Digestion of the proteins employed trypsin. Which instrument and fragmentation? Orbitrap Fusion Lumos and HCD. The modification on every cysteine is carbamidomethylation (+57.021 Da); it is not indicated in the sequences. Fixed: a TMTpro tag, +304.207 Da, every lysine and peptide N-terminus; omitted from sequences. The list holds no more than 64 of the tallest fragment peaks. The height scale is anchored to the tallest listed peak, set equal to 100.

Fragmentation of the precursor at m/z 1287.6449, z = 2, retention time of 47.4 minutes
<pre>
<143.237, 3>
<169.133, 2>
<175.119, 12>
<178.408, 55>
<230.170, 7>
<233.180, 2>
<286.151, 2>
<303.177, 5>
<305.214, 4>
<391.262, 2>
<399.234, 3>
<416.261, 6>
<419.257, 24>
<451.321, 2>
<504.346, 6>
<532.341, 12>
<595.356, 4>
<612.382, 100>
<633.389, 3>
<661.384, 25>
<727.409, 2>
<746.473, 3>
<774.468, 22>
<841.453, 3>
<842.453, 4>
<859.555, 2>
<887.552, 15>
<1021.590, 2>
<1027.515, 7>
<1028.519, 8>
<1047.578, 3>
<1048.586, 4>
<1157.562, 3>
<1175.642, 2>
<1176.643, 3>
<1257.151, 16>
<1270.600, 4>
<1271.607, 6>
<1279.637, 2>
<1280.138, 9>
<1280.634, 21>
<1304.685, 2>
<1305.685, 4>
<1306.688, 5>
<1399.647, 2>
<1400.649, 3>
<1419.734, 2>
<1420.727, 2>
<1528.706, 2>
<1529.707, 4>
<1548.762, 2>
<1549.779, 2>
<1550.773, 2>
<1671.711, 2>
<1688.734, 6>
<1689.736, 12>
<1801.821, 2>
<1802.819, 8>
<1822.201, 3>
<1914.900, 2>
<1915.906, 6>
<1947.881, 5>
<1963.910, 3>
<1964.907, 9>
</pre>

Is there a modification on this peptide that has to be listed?
Nope.

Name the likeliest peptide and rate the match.
- NIELICQENEGENDPVLQR (prob. 0.99)

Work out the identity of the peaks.
y1+ 175.12, y2-NH3+ 286.15, y2+ 303.18, cleaved tag 305.21, a1+ 391.26, y3-NH3+ 399.23, y3+ 416.26, b1+ 419.26, a2+ 504.35, b2+ 532.34, y5-NH3+ 595.36, y5+ 612.38, a3+ 633.39, b3+ 661.38, y6+ 727.41, a4+ 746.47, b4+ 774.47, y7+ 841.45, a5+ 859.56, b5+ 887.55, y9+ 1027.52, y9+ M+1 1028.52, b6+ 1047.58, b7+ 1175.64, b7+ M+1 1176.64, y11+ 1270.60, b8+ 1304.69, y12+ 1399.65

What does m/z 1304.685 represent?
The peak at m/z 1304.685 is the ion b8+, which here means the first 8 residues (NIELICQE), charge 1+.

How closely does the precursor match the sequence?
The computed m/z is 1287.6431; the error is therefore +1.4 ppm.

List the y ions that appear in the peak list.
y1, y2, y3, y5, y6, y7, y9, y11 and y12.

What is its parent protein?
Microtubule-associated protein RP/EB family member 1 (MAPRE1, Q15691), residues 223 to 241.